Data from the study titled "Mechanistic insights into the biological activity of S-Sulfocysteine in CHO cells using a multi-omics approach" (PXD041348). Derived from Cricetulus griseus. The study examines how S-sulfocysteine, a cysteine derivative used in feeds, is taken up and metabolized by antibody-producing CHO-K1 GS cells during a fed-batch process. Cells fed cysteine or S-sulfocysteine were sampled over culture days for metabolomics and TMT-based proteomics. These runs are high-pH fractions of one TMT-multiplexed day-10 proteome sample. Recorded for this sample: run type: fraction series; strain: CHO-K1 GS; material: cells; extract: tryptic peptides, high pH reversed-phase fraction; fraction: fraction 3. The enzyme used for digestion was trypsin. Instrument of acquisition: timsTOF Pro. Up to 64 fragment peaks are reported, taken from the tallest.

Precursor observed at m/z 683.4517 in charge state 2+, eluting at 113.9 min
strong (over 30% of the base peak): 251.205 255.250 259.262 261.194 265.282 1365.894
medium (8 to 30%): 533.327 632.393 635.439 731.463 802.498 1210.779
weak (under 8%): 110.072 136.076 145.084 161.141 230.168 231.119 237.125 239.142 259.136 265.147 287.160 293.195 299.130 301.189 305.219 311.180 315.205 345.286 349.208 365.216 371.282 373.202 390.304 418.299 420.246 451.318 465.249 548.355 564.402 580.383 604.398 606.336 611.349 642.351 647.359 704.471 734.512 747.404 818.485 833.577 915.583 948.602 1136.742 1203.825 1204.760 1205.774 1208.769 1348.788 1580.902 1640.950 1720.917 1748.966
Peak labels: y1 = 451.32, y2 = 564.40, y3 = 635.44, y4 = 734.51, y5 = 833.58, y6 = 948.60, b1 = 418.30, b2 = 533.33, b3 = 632.39, b4 = 731.46, b5 = 802.50, b6 = 915.58, a1 = 390.30, a3 = 604.40, precursor = 1365.89
Candidate sequences: {"[TMTpro]-IDVVAIK[TMTpro]": "90%"}
Modified residues: a TMTpro tag on the N-terminus and a TMTpro tag on K7
Molecular formula: C51[13C]14H114N10[15N]4O16
Calculated mass: 1364.8888 Da
Explained intensity: 25%
Bonds covered: 6 of 6
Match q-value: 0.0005
From protein: KRR1 small subunit processome component (Krr1, A0A8C2QDP6)
Location: 341-347
Measured neutral mass: 1364.889 Da